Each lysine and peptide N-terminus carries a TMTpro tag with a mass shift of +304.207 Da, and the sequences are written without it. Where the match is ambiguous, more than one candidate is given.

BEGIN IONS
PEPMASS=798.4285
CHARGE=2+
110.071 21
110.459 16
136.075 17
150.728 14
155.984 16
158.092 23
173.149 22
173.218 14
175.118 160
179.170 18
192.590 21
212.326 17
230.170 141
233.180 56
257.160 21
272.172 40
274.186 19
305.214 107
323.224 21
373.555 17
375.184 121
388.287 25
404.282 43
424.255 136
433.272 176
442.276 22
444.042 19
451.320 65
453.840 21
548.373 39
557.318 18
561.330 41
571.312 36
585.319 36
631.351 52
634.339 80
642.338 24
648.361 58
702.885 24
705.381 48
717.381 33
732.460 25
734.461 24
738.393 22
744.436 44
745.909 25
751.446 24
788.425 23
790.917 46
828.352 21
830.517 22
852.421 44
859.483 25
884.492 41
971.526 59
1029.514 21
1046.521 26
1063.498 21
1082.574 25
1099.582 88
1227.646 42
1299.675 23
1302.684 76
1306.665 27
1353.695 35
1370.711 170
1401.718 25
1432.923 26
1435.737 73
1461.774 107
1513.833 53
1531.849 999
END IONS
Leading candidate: QQSGM(ox)LGNSVVR, high
Chemical formula: C59[13C]7H115N19[15N]2O22S | Explained intensity: 25% | Backbone bonds with an ion: 8 of 11 | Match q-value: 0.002 | Source protein: Dedicator of cytokinesis protein 9 (Dock9, Q8BIK4) | Location: 1289-1300 | Neutral mass: 1594.842 Da
Labelled peaks: y1-NH3 at 158.092, y1 at 175.118, y2-NH3 at 257.160, y2 at 274.186, tag ion at 305.214, b1 at 433.272, y4-H2O at 442.276, b2 at 561.330, y6 at 631.351, b3 at 648.361, b4 at 705.381, y7 at 744.436, b5-CH4SO at 788.425, b5 at 852.421, y9-CH4SO at 884.492, y10-CH4SO at 971.526, y11-CH4SO at 1099.582

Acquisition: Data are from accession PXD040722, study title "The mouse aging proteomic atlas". The analysed material came from Mus musculus. Sample details: strain: C57BL/6J; genotype: wild type; mixed in run: ages 6, 15, 24 and 30 months. The digestion used trypsin. Instrument for these spectra: Orbitrap Fusion Lumos.